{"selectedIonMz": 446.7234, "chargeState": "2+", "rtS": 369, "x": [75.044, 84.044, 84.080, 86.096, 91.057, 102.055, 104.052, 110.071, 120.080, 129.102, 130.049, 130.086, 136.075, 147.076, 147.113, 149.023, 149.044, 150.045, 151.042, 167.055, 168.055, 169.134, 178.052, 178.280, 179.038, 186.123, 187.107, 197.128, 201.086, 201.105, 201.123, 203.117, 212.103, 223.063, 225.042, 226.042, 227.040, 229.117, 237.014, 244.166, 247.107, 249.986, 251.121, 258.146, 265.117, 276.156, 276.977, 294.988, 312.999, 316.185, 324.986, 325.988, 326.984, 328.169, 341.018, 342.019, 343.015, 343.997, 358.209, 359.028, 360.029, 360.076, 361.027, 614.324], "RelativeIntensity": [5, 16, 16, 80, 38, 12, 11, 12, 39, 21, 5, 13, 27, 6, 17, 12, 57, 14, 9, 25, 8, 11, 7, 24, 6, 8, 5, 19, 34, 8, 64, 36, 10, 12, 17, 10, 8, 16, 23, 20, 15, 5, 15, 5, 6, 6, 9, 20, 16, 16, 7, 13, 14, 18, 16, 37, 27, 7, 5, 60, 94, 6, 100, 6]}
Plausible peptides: unknown
Measured neutral mass: 891.432 Da

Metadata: The material is from Homo sapiens. Experimental condition: material: conditioned medium; strain: leader subpopulation. The protease here was trypsin. Mass spectrometer Thermo Orbitrap Fusion Lumos Tribrid, fragmentation HCD.